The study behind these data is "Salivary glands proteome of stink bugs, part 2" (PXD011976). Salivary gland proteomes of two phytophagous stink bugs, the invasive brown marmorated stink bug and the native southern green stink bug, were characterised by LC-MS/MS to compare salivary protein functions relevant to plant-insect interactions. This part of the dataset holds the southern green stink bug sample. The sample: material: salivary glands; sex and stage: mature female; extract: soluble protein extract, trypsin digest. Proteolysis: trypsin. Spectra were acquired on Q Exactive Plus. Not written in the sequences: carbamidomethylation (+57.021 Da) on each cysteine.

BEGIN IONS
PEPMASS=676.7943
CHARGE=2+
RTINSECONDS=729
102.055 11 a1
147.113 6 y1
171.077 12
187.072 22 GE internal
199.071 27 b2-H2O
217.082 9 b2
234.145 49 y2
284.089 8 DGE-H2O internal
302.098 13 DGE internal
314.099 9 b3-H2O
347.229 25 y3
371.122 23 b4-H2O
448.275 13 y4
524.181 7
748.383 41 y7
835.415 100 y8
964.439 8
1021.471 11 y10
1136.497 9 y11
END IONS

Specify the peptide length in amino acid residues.
A total of 13 residues.

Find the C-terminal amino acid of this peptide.
Lysine, i.e. K.

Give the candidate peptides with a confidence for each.
ESDGESGNETISK [secure]